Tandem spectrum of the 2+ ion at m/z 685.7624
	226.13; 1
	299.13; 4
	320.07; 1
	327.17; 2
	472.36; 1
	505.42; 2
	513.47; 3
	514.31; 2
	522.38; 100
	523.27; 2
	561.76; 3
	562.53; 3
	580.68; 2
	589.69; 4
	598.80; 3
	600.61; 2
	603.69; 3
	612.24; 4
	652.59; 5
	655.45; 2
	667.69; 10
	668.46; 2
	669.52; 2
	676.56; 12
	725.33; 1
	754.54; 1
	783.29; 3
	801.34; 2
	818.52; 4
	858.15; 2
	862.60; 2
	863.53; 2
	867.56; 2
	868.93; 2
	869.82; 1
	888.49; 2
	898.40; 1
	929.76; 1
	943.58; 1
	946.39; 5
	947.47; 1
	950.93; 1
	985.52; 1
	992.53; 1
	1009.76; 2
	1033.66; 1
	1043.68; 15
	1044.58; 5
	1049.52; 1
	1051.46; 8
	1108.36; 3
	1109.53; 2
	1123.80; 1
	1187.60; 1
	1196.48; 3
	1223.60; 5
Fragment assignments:
y9^2: 598.80
b10^2: 612.24
parent-H2O^2: 676.56
b6: 725.33
y6: 783.29
b7: 888.49
y7: 946.39
y7 13C: 947.47
b8: 1051.46
b9: 1108.36
y9: 1196.48
b10: 1223.60
Call: SSSYYHYYGDE - secure
Modified residues: none
Theoretical neutral mass: 1369.5099 Da
Bond coverage: 8 of 10
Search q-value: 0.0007
Species: Staphylococcus aureus
Observed mass: 1369.510 Da

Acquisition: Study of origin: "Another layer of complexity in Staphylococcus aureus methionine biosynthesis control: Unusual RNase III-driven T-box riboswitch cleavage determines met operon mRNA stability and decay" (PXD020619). Species: Staphylococcus aureus subsp. aureus str. Newman. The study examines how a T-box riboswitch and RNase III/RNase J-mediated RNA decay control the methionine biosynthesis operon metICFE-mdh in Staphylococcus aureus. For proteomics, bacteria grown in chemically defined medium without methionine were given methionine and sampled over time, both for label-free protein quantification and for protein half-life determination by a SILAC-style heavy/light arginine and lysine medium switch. Enzyme used for proteolysis: trypsin. Fragments were measured at unit resolution, so match them within 0.5 m/z.